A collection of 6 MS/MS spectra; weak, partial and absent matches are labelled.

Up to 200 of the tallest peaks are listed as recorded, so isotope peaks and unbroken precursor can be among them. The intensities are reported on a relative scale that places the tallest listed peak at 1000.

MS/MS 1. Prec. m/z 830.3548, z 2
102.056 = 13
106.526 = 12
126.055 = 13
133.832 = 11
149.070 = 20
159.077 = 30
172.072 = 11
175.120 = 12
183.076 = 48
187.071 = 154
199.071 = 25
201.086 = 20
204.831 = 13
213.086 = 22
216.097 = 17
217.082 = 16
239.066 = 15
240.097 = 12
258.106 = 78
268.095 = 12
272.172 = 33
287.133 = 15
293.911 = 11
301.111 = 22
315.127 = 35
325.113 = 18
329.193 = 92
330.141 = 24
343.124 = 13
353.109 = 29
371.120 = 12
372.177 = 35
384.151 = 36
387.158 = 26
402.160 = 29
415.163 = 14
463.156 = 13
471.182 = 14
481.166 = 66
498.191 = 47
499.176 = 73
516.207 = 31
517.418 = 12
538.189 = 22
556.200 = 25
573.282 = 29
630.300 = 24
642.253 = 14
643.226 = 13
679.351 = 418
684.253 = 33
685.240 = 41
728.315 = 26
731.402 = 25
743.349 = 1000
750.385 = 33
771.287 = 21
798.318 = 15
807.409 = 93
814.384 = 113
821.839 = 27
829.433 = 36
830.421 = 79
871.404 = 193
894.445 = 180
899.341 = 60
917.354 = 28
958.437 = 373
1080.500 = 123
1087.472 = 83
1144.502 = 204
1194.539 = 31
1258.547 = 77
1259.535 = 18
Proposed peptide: GEAGSNGESGAP(ox)GPM(ox)GPR (prob. 0.55); alternatively GEAGSNGESGAP(ox)GP(ox)MGPR (prob. 0.20); alternatively another sequence or form (prob. 0.25)
Explained peaks, taking the likeliest candidate:
175.120	y1
272.172	y2
329.193	y3
573.282	y5
630.300	y6
743.349	y7
814.384	y8
871.404	y9
958.437	y10
1087.472	y11
1144.502	y12
1258.547	y13
187.071	b2
258.106	b3
315.127	b4
402.160	b5
516.207	b6
917.354	b11
679.351	y7-CH4SO
750.385	y8-CH4SO
807.409	y9-CH4SO
894.445	y10-CH4SO
1080.500	y12-CH4SO
1194.539	y13-CH4SO
728.315	y16-H2O++
240.097	b3-H2O
384.151	b5-H2O
498.191	b6-H2O
499.176	b6-NH3
556.200	b7-NH3
684.253	b8-H2O
685.240	b8-NH3
771.287	b9-H2O
899.341	b11-H2O
159.077	a2
287.133	a4
821.839	precursor-NH3++
172.072	int NG
183.076	int EA-H2O
199.071	int ES-H2O
201.086	int EA
216.097	int AGS
217.082	int ES
301.111	int NGE
330.141	int AGSN
415.163	int P(ox)GPM(ox)
102.056	imm(E)

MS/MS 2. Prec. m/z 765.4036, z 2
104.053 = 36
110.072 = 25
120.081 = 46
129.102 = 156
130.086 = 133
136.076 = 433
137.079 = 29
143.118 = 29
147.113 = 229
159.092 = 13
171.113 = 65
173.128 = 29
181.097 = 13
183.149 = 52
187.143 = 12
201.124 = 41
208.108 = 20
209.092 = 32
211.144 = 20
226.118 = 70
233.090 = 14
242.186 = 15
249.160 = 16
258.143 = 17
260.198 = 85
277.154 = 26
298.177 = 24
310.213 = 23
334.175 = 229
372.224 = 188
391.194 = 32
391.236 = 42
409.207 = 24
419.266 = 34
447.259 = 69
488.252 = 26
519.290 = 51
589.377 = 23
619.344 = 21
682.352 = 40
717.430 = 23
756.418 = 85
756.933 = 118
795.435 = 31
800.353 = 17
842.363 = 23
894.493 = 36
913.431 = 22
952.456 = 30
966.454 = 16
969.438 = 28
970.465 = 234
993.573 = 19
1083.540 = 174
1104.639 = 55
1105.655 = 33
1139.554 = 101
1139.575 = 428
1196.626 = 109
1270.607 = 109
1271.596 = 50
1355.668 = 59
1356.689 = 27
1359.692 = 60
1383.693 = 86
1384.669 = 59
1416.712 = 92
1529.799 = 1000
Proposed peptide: IGYLLGLNSADMLK plus a sodium ion in place of a proton (+21.982 Da), site not determined (prob. 0.90)
Explained peaks:
147.113	y1
260.198	y2
391.236	y3
800.353	y7
970.465	y9
1083.540	y10
1196.626	y11
1359.692	y12
1416.712	y13
171.113	b2
334.175	b3
447.259	b4
1139.575	b11
1270.607	b12
1383.693	b13
129.102	y1-H2O
130.086	y1-NH3
242.186	y2-H2O
952.456	y9-H2O
143.118	a2
419.266	a4
1529.799	precursor
249.160	int YL-CO
277.154	int YL
104.053	imm(M)
136.076	imm(Y)
137.079	imm(Y) M+1

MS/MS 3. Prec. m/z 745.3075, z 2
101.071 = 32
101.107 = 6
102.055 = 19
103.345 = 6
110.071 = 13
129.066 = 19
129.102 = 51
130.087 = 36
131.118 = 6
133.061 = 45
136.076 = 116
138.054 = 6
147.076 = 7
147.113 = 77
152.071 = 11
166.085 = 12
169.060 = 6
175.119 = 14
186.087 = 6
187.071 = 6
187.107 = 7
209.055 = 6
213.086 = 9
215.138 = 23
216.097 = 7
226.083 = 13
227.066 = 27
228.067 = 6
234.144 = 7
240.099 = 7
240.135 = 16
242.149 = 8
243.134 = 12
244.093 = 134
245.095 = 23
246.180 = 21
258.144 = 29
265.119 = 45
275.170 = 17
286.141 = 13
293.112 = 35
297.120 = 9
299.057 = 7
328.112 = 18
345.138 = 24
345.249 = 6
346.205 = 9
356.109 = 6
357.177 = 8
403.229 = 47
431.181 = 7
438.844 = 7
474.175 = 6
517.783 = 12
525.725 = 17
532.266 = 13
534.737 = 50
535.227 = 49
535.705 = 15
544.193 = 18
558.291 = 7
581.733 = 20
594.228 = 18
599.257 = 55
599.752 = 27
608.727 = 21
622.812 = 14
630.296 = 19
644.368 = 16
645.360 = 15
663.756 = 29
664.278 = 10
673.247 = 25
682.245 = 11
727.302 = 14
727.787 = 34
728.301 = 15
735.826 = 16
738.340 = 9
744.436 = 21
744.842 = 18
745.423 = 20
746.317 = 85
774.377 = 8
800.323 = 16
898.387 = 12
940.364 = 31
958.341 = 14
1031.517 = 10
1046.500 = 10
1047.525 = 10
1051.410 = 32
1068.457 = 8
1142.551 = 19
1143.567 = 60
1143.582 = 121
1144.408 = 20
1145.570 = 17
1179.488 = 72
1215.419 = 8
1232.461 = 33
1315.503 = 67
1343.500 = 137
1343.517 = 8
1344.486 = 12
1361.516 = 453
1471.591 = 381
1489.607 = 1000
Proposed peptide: YEEGQAELEGAQK + a calcium ion in place of two protons (+37.947 Da) (site open) (prob. 0.90)
Explained peaks:
147.113	y1
275.170	y2
346.205	y3
403.229	y4
532.266	y5
645.360	y6
1068.457	y10
534.737	y10++
599.257	y11++
293.112	b2
958.341	b8
1144.408	b10
1343.500	b12
129.102	y1-H2O
130.087	y1-NH3
258.144	y2-NH3
525.725	y10-H2O++
1179.488	y11-H2O
265.119	a2
1315.503	a12
1489.607	precursor
101.071	imm(Q)
101.107	imm(K)
102.055	imm(E)
136.076	imm(Y)

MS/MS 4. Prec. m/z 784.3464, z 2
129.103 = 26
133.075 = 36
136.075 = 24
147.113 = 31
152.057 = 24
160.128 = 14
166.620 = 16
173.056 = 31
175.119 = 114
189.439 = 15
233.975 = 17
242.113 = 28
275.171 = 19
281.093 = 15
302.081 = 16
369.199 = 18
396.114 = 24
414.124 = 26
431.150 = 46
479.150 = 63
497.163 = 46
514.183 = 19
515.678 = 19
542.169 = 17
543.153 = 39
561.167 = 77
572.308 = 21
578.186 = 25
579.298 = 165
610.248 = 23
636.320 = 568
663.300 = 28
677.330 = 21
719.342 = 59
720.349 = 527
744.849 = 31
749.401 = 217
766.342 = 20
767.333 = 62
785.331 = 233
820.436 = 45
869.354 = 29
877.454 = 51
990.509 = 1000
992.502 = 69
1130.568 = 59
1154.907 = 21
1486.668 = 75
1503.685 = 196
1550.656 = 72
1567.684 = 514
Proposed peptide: DGSNGM(ox)P(ox)GAIGPP(ox)GHR (prob. 0.70); alternatively another sequence or form (prob. 0.30)
Explained peaks:
175.119	y1
369.199	y3
579.298	y5
636.320	y6
749.401	y7
820.436	y8
877.454	y9
990.509	y10
173.056	b2
431.150	b5
578.186	b6
1130.568	y12-CH4SO
414.124	b5-NH3
1567.684	precursor
242.113	int P(ox)GA

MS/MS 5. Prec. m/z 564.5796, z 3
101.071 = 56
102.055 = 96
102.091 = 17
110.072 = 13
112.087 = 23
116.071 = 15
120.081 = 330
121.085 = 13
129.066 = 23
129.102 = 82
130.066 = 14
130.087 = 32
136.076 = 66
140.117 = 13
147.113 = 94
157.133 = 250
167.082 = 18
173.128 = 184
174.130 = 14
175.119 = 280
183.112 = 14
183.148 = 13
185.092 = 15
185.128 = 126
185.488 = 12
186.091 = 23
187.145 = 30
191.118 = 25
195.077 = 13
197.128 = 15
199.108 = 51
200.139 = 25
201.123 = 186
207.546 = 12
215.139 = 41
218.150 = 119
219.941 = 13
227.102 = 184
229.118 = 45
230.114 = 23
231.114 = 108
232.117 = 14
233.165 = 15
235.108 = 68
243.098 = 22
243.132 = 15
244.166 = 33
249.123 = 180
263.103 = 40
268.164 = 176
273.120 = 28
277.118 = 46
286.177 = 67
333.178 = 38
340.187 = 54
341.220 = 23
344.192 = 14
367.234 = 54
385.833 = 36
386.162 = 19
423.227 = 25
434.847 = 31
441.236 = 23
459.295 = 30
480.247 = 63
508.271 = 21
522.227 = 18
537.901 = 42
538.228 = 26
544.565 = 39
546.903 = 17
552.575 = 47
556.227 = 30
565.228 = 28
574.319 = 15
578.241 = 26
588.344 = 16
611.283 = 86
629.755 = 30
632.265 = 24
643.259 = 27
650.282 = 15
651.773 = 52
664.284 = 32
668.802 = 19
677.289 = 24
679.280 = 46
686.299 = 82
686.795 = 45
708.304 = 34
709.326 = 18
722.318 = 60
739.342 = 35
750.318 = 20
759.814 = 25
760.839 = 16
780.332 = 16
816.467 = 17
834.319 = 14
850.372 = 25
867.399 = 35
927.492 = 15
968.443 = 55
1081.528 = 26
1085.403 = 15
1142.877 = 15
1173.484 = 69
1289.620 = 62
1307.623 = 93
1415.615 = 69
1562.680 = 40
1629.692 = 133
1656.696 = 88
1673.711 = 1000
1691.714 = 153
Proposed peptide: EFLEELLTTQC(cam)DR, carrying a calcium ion in place of two protons (+37.947 Da) at an undetermined site (prob. 0.65); alternatively another sequence or form (prob. 0.35)
Explained peaks:
175.119	y1
578.241	y4
679.280	y5
780.332	y6
1173.484	y9
651.773	y10++
434.847	y10+++
1415.615	y11
708.304	y11++
1562.680	y12
277.118	b2
273.120	y2-NH3
643.259	y10-NH3++
102.055	a1
249.123	a2
1691.714	precursor
101.071	imm(Q)
112.087	imm(R-NH3)
120.081	imm(F)
121.085	imm(F) M+1

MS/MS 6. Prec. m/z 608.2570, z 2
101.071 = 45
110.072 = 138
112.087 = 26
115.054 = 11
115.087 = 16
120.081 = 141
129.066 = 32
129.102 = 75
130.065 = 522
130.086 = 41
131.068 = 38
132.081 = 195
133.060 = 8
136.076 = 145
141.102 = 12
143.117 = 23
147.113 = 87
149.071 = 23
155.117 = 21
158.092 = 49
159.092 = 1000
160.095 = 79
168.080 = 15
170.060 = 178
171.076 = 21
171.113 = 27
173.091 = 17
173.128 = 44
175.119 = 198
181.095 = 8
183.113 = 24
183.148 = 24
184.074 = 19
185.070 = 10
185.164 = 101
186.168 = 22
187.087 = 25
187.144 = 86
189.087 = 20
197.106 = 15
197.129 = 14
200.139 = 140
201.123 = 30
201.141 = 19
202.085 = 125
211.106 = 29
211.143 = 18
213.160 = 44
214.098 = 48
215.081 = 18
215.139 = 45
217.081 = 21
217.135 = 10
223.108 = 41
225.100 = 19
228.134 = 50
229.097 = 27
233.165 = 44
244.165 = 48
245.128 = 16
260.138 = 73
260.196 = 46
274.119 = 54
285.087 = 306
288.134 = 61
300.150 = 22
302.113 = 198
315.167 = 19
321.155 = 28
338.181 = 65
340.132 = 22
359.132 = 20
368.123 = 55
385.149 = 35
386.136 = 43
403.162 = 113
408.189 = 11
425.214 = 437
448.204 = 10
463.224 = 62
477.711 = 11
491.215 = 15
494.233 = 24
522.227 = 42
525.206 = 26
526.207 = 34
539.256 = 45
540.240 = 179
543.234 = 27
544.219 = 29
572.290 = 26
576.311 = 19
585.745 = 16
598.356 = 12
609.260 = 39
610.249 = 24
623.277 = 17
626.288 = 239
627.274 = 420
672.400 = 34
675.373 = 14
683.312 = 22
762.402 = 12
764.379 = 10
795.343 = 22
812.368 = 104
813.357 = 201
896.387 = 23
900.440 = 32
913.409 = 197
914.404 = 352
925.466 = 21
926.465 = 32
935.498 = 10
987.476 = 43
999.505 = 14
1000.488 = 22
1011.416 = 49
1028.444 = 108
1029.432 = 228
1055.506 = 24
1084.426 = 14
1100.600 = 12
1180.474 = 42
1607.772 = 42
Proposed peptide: WDTWSN(deam)SYR (prob. 0.98)
Explained intensity: 46%
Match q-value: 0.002
Protein's organism: Danio rerio
Explained peaks:
175.119	y1
338.181	y2
425.214	y3
540.240	y4
627.274	y5
813.357	y6
914.404	y7
1029.432	y8
302.113	b2
403.162	b3
158.092	y1-NH3
321.155	y2-NH3
408.189	y3-NH3
522.227	y4-H2O
610.249	y5-NH3
795.343	y6-H2O
896.387	y7-H2O
1011.416	y8-H2O
385.149	b3-H2O
274.119	a2
189.087	int DT-CO
217.081	int DT
260.138	int TW-CO
288.134	int TW
112.087	imm(R-NH3)
136.076	imm(Y)
159.092	imm(W)
160.095	imm(W) M+1

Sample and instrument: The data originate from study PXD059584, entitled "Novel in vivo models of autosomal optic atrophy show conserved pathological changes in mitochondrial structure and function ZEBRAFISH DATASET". Sampled organism(s): Danio rerio. Proteins were cut into peptides with trypsin. The spectra were recorded on Q Exactive. Multiply charged fragments may be listed at their singly charged m/z, since the data were charge-deconvoluted.